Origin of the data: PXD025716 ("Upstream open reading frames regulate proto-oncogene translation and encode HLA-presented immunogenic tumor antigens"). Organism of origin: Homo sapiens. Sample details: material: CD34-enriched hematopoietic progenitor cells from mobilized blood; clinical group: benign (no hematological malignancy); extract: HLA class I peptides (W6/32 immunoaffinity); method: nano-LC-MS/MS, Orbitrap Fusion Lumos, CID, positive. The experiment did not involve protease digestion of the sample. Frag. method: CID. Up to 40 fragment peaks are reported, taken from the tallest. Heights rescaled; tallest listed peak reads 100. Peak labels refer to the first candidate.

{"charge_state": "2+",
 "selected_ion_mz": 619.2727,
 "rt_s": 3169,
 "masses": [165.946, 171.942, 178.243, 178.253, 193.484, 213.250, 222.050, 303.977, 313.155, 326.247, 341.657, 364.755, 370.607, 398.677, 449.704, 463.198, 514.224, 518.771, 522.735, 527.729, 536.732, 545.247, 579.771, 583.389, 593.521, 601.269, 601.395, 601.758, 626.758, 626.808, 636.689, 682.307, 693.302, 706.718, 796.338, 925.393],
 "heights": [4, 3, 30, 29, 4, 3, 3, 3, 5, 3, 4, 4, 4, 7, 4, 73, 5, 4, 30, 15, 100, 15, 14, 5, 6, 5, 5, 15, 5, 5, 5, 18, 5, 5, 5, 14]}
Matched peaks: 313.155 -> y2 +FF, 693.302 -> y5 +HNE, 545.247 -> b4, 682.307 -> b5 +H, 341.657 -> b5^2, 796.338 -> b6 +N, 398.677 -> b6^2, 925.393 -> b7 +E, 463.198 -> b7^2, 536.732 -> b8^2 +F, 527.729 -> b8-18^2
First choice: RSWDHNEFF
Est. probability: 0.99
Elemental formula: C57H72N16O16
Monoisotopic mass: 1236.5312 Da
Precursor mass error: -0.3 ppm
Share of listed intensity explained: 56%
Bond coverage: 5 of 8
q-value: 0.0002
Protein's organism: Homo sapiens
Measured neutral mass: 1236.531 Da
Order not shown by the fragments: R1-D4